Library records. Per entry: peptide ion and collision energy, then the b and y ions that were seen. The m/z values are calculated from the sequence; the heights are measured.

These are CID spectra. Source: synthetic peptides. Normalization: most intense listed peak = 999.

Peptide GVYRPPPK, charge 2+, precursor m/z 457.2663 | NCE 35
147.113 67 y1
157.097 95 b2
238.634 13 b4^2
244.166 135 y2
287.161 378 b5^2
297.690 27 y5^2
320.160 81 b3
335.687 891 b6^2
341.218 122 y3
379.221 607 y6^2
384.214 459 b7^2
428.756 108 y7^2
438.271 972 y4
476.262 999 b4
573.314 108 b5
594.372 189 y5
670.367 108 b6
757.436 567 y6
767.420 81 b7

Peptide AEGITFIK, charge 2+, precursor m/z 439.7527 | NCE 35
147.113 20 y1
201.087 360 b2
258.108 30 b3
260.197 10 y2
371.193 70 b4
404.234 40 y7^2
407.265 40 y3
472.240 10 b5
508.313 180 y4
621.397 40 y5
678.419 999 y6
732.393 50 b7
807.461 10 y7

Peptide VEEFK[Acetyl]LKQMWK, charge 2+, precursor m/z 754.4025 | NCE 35
229.118 50 b2
333.192 290 y2
358.161 70 b3
417.239 30 y6^2
458.761 20 b7^2
464.233 280 y3
502.292 90 y7^2
505.229 50 b4
522.790 40 b8^2
575.826 729 y8^2
588.310 40 b9^2
592.291 430 y4
640.347 999 y9^2
675.335 170 b5
681.350 130 b10^2
704.868 350 y10^2
720.386 569 y5
788.419 300 b6
833.470 709 y6
916.514 100 b7
1003.576 380 y7
1044.572 320 b8
1150.644 260 y8
1175.613 579 b9
1279.687 230 y9
1361.692 400 b10
1408.729 10 y10

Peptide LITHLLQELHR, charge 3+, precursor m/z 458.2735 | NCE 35
175.119 20 y1
227.175 60 b2
312.178 50 y2
341.685 20 y5^2
398.227 20 y6^2
410.258 20 b7^2
425.262 40 y3
523.299 90 y8^2
554.305 80 y4
573.823 999 y9^2
578.366 20 b5
599.851 20 b10^2
630.365 140 y10^2
682.363 30 y5
691.450 20 b6
795.447 10 y6
908.531 20 y7
948.551 10 b8

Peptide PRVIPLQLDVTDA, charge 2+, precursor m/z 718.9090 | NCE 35
254.161 31 b2
306.130 62 y3
338.729 31 b6^2
353.230 52 b3
402.758 52 b7^2
405.198 42 y4
459.300 31 b8^2
466.314 677 b4
516.814 510 b9^2
520.225 52 y5
566.348 323 b10^2
616.872 458 b11^2
633.309 104 y6
670.383 62 y12^2
674.385 999 b12^2
676.450 114 b6
761.368 62 y7
804.509 260 b7
874.452 10 y8
917.593 229 b8
971.504 552 y9
1032.620 239 b9
1084.589 31 y10
1131.688 375 b10
1232.736 42 b11

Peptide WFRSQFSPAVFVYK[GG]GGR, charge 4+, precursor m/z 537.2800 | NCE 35
175.119 60 y1
232.140 40 y2
245.632 10 b3^2
266.154 50 y4^2
289.162 649 y3
334.155 40 b2
347.685 420 y5^2
353.177 60 b5^2
370.873 10 y9^3
397.219 380 y6^2
426.711 110 b6^2
432.235 120 y11^3
470.227 519 b7^2
481.258 90 y12^3
490.256 80 b3
518.754 709 b8^2
520.288 140 y8^2
523.944 280 y13^3
531.300 350 y4
552.955 50 y14^3
554.272 170 b9^2
555.806 60 y9^2
577.288 50 b4
603.806 310 b10^2
604.333 999 y10^2
604.988 819 y15^3
619.986 90 b14^3
638.993 70 b15^3
647.849 210 y11^2
654.011 639 y16^3
677.341 509 b11^2
694.363 809 y5
705.347 270 b5
721.383 170 y12^2
726.875 190 b12^2
785.412 30 y13^2
793.432 230 y6
808.406 90 b13^2
828.928 40 y14^2
852.415 40 b6
939.447 60 b7
940.500 100 y7
1039.568 20 y8
1206.605 10 b10
1207.658 10 y10

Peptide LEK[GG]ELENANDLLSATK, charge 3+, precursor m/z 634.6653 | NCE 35
243.134 230 b2
248.160 90 y2
260.160 30 y5^2
307.661 20 b4^2
319.198 130 y3
364.203 30 b5^2
374.216 20 y7^2
406.230 769 y4
428.724 100 b6^2
431.237 70 y8^2
466.756 80 y9^2
485.272 340 b3
519.314 789 y5
521.264 559 b8^2
523.777 260 y10^2
578.286 290 b9^2
588.299 140 y11^2
614.314 320 b4
644.841 30 y12^2
692.341 440 b11^2
709.362 70 y13^2
727.398 210 b5
747.425 460 y7
748.883 310 b12^2
792.399 150 b13^2
827.918 110 b14^2
830.431 999 y14^2
856.441 380 b6
861.468 699 y8
878.442 100 b15^2
894.952 80 y15^2
932.505 160 y9
970.484 90 b7
1041.521 90 b8
1046.548 100 y10
1155.564 10 b9
1270.591 20 b10

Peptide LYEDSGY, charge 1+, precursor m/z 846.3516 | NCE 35
277.155 50 b2
326.135 20 y3
406.197 60 b3
441.162 50 y4
521.224 150 b4
570.204 130 y5
608.256 220 b5
665.278 999 b6
733.268 20 y6

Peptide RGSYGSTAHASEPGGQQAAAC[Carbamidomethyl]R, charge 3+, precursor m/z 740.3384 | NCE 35
335.150 20 y2
406.187 50 y3
459.714 320 y9^2
477.224 60 y4
494.733 370 b10^2
508.241 470 y10^2
538.249 200 b11^2
548.261 70 y5
602.771 769 b12^2
651.796 70 y13^2
676.320 60 y6
679.808 60 b14^2
708.319 60 b15^2
709.326 50 b7
720.326 80 y14^2
772.348 40 b16^2
780.363 260 b8
804.378 20 y7
836.377 80 b17^2
861.400 60 y8
871.896 50 b18^2
907.414 70 b19^2
917.422 90 b9
918.421 120 y9
942.933 50 b20^2
988.460 30 b10
1015.474 999 y10
1022.948 40 b21^2
1031.953 20 y21^2
1075.492 20 b11
1144.516 80 y11
1204.534 230 b12
1231.548 170 y12
1302.586 60 y13

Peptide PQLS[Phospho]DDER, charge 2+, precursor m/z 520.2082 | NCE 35
175.119 30 y1
226.119 50 b2
304.162 210 y2
339.203 20 b3
419.188 20 y3
471.682 999 y7^2
506.201 20 b4
534.215 10 y4
621.228 20 b5
701.214 20 y5
736.255 110 b6
814.298 20 y6

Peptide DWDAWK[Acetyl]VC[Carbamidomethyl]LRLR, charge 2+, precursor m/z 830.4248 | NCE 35
288.203 10 y2
302.114 10 b2
417.140 20 b3
488.178 20 b4
557.388 20 y4
586.840 30 y8^2
622.358 659 y9^2
674.257 20 b5
679.872 40 y10^2
686.827 10 b10^2
717.419 40 y5
772.911 999 y11^2
816.487 30 y6
844.362 20 b6
943.431 20 b7
1372.647 20 b10
1485.731 30 b11